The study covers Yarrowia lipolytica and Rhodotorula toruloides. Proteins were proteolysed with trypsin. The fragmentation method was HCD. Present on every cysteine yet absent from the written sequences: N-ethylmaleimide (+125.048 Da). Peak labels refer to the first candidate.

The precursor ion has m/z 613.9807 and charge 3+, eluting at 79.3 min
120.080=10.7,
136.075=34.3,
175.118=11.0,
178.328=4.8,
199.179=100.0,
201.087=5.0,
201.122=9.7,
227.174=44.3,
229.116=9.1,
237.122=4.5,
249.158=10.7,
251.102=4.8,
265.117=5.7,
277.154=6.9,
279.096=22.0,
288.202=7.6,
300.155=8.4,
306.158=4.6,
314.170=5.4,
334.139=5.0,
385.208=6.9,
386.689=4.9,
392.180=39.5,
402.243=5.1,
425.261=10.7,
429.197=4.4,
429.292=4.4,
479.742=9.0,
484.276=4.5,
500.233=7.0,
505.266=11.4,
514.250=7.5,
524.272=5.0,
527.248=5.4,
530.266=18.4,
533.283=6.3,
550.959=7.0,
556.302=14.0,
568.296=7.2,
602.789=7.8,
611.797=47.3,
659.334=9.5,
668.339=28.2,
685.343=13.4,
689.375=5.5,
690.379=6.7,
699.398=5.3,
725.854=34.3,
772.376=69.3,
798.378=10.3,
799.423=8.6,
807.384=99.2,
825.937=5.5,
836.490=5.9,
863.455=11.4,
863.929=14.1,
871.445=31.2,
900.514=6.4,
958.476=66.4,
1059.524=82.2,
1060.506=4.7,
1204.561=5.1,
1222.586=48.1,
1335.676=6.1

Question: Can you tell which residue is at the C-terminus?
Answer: Arginine [R].

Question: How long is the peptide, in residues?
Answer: Peptide length = 15 residues.

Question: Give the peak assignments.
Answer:
y1+ 175.118
y2+ 288.202
y3+ 425.261
y4+ 556.302
y5+ 685.343
y6+ 772.376
y6++ 386.689
y7+ 871.445
y8+ 958.476
y8++ 479.742
y9+ 1059.524
y9++ 530.266
y10+ 1222.586
y10++ 611.797
y11+ 1335.676
y11++ 668.339
y12++ 725.854
y13++ 807.384
y14++ 863.929
b2+ 227.174
b4+ 505.266
y10-H2O++ 602.789
y11-H2O++ 659.334
y13-H2O++ 798.378
a2+ 199.179
internal DI-CO 201.122
internal DI 229.116
internal YT-CO 237.122
internal LY-CO 249.158
internal YD-CO 251.102
internal YT 265.117
internal LY 277.154
internal YD 279.096
internal LYD 392.180
imm Y 136.075

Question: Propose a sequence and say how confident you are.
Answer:
* LLYDIYTSVSEMHLR, 99%

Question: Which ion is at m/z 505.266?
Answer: At m/z 505.266 the ion is b4+, which denotes the first 4 residues (LLYD), charge 1+.